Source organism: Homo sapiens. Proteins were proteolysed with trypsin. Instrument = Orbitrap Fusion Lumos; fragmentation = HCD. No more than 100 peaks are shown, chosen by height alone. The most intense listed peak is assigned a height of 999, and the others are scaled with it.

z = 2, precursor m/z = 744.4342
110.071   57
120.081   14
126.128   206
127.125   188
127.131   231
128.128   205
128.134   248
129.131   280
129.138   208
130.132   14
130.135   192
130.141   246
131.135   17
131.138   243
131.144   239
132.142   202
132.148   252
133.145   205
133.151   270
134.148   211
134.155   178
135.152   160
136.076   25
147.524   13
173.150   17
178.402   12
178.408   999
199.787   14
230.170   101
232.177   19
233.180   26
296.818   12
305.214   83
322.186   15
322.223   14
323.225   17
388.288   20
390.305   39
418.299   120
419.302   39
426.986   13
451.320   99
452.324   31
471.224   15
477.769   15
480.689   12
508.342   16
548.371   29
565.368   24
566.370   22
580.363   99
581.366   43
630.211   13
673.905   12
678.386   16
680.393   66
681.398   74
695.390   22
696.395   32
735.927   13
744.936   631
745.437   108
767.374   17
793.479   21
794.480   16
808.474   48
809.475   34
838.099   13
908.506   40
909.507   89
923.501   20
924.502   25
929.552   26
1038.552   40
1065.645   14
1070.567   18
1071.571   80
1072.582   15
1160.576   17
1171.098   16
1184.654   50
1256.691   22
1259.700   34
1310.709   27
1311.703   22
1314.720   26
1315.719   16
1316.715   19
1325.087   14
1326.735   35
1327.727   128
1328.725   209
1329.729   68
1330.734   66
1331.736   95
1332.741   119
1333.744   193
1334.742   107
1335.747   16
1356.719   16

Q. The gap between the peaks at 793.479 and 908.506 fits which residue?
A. gap=115.027; residue=aspartate (D); residue mass=115.027

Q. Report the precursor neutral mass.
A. The m/z less the proton mass (1.00728), all multiplied by 2, is 1486.854 Da.

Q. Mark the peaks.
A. y1 at 451.320, y2 at 580.363, y3 at 695.390, y4 at 808.474, y5 at 923.501, y6 at 1070.567, b1 at 418.299, b2 at 565.368, b3 at 680.393, b4 at 793.479, b5 at 908.506, a1 at 390.305, p-NH3²⁺ at 735.927, immonium F at 120.081, tag ion at 305.214, reporter ion at 126.128, reporter ion at 127.125, reporter ion at 127.131, reporter ion at 128.128, reporter ion at 128.134, reporter ion at 129.131, reporter ion at 129.138, reporter ion at 130.132, reporter ion at 130.135, reporter ion at 130.141, reporter ion at 131.135, reporter ion at 131.138, reporter ion at 131.144, reporter ion at 132.142, reporter ion at 132.148, reporter ion at 133.145, reporter ion at 133.151, reporter ion at 134.148, reporter ion at 134.155, reporter ion at 135.152, b1 isotope at 419.302, y1 isotope at 452.324, y2 isotope at 581.366, b4 isotope at 794.480, y4 isotope at 809.475

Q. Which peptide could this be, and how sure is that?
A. (tmtpro)-LFDLDEK(tmtpro)
Conf.: 99%

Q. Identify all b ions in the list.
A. b1, b2, b3, b4 and b5.

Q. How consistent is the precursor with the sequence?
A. Theory gives m/z 744.4337; the error is then +0.7 ppm.

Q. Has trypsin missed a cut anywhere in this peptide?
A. No.